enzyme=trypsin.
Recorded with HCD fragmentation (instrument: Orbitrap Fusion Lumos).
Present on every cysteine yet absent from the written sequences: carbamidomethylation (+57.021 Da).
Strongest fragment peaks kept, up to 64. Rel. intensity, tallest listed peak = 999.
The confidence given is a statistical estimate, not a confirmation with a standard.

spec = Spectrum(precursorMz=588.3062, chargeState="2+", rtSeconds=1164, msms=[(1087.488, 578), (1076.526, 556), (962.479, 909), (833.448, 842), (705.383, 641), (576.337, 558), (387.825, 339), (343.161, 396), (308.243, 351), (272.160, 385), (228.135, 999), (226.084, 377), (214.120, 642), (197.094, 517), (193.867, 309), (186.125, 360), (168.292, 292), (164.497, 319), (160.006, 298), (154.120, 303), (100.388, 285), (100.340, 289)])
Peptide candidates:
- VNEQESQTLK, probability 99%
Chemical formula: C48H82N14O20
Theoretical neutral mass: 1174.5830 Da
Explained intensity: 51%
Bonds covered: 5 of 9
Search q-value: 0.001
Observed mass: 1174.598 Da
Fragment assignments: 186.125 is a2; 197.094 is b2-NH3; 214.120 is b2; 343.161 is b3; 576.337 is y5; 705.383 is y6; 833.448 is y7; 962.479 is y8; 1076.526 is y9